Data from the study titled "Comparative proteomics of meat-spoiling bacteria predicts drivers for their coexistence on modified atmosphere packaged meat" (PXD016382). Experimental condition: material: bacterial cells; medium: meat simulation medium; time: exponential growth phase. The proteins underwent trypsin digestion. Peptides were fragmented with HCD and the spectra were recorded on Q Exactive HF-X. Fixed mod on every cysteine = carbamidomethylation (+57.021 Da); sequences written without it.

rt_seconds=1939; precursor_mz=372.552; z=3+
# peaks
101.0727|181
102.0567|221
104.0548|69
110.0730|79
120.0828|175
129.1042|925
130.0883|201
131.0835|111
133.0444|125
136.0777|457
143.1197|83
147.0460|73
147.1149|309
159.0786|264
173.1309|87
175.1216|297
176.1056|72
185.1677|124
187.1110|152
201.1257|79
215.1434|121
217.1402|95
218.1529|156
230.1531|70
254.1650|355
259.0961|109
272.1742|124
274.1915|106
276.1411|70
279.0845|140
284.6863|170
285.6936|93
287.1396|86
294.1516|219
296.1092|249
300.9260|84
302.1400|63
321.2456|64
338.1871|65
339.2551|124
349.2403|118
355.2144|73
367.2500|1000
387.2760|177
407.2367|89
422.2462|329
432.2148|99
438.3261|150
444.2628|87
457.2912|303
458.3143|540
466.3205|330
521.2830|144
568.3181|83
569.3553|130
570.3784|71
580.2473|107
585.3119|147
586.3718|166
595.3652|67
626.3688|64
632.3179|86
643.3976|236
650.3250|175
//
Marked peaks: 102.0567 [imm E]; 104.0548 [imm M]; 129.1042 [y1-H2O]; 130.0883 [y1-NH3]; 147.1149 [y1]; 175.1216 [b3-H2O²⁺]; 230.1531 [y2-CH4SO]; 254.1650 [b2]; 276.1411 [y2-H2O]; 294.1516 [y2]; 339.2551 [a3]; 349.2403 [b3-H2O]; 367.2500 [b3]; 407.2367 [y3]; 438.3261 [a4]; 466.3205 [b4]; 521.2830 [y4]; 595.3652 [b5]; 632.3179 [y5-H2O]; 650.3250 [y5]
Possible identities:
* RPIVENLM(+15.99)K [secure, 99%]
Modifications: oxidation on M8 | Matched intensity: 44% | Backbone bonds with an ion: 7 of 8 | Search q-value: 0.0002 | Source protein: ATP synthase subunit delta (atpH, A0AAW9K4M0) | Location: 61-69